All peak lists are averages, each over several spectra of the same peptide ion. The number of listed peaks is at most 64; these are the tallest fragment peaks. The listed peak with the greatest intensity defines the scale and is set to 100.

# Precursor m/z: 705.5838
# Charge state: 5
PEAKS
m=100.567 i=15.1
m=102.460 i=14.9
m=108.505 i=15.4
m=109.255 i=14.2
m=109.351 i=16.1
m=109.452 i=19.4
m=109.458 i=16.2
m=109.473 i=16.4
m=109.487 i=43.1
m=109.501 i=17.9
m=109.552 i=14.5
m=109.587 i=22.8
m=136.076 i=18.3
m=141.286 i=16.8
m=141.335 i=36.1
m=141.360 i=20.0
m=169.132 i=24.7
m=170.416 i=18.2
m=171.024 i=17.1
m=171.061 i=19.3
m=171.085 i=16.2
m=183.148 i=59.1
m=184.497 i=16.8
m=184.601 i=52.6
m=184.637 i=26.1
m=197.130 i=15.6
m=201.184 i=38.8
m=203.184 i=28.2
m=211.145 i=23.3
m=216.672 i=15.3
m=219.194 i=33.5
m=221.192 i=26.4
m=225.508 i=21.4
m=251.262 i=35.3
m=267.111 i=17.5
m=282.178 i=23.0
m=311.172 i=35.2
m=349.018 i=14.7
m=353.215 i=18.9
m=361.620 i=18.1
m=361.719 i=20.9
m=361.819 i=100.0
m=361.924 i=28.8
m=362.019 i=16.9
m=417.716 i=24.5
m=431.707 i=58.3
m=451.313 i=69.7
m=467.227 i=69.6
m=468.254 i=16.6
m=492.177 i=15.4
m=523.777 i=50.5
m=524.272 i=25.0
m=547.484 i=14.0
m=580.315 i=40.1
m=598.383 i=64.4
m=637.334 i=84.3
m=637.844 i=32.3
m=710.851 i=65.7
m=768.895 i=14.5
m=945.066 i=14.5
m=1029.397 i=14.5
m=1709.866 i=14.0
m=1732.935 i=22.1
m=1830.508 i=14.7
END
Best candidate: [iTRAQ8plex]-YC[Carbamidomethyl]PHALINM[Oxidation]ISNPVNSTVPIAAEIFK[iTRAQ8plex] 0.90
Modified residues: an iTRAQ 8-plex tag on the N-terminus, carbamidomethylation on C2, oxidation on M9 and an iTRAQ 8-plex tag on K26
Calculated mass: 3522.8828 Da
Explained intensity: 36%
Protein match: Malate dehydrogenase 1, mitochondrial (At1g53240, Q9ZP06)
Protein positions: 136-161
Protein's organism: Arabidopsis thaliana
Labelled peaks:
y1+	451.313
y2+	598.383
b4++	431.707
b5++	467.227
b6++	523.777
b7++	580.315
b8++	637.334
b9++	710.851
internal PIA	282.178
internal NPV	311.172
internal PIAA	353.215
immonium Y	136.076
b6++ isotope	524.272
b8++ isotope	637.844

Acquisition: Sample from Arabidopsis thaliana. Fragmented using HCD.